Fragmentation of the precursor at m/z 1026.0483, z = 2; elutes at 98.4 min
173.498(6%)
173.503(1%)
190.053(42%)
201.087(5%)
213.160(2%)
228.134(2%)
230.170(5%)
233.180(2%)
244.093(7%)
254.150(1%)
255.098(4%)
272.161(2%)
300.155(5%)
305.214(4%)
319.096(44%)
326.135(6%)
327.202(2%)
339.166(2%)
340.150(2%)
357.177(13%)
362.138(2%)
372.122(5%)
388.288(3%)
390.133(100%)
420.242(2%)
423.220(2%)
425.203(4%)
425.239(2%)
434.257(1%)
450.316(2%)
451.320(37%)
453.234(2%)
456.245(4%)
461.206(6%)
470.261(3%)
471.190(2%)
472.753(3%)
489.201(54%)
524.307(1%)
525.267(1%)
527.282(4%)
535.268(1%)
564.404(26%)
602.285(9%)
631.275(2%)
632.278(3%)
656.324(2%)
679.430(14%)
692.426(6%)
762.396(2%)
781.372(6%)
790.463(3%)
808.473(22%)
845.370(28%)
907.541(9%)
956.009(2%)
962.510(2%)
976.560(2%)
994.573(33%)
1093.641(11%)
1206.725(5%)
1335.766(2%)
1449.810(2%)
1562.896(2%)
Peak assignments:
451.320  y(1)
564.404  y(2)
679.430  y(3)
808.473  y(4)
907.541  y(5)
994.573  y(6)
1093.641  y(7)
1206.725  y(8)
1335.766  y(9)
1449.810  y(10)
1562.896  y(11)
190.053  b(1)
319.096  b(2)
390.133  b(3)
489.201  b(4)
602.285  b(5)
845.370  b(7)
790.463  y(4)-H2O
976.560  y(6)-H2O
255.098  b(2)-CH4SO
326.135  b(3)-CH4SO
372.122  b(3)-H2O
425.203  b(4)-CH4SO
471.190  b(4)-H2O
781.372  b(7)-CH4SO
362.138  a(3)
461.206  a(4)
201.087  internal-EA
213.160  internal-VL
228.134  internal-LN
244.093  internal-NE
300.155  internal-EAV
327.202  internal-VLN
339.166  internal-LNE-H2O
357.177  internal-LNE
456.245  internal-VLNE
470.261  internal-LNEL
305.214  cleaved tag
Shortlist: {"(ac)-M(ox)EAVLNELVSVEDLK(tmtpro)": "almost certain"}
Modified residues: acetylation on the N-terminus, oxidation on M1 and a TMTpro tag on K15; Formula: C83[13C]7H152N18[15N]2O31S; Calculated mass: 2050.0829 Da; Matched intensity: 89%; Protein: Mitochondrial fission 1 protein (Fis1, P84817); Precursor neutral mass: 2050.082 Da; Order not shown by the fragments: none

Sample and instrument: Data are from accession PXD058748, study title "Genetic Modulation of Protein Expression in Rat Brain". Sampled organism(s): Rattus norvegicus. Conditions of this sample: material: whole brain. Digest: trypsin. Instrument: Orbitrap Fusion, HCD.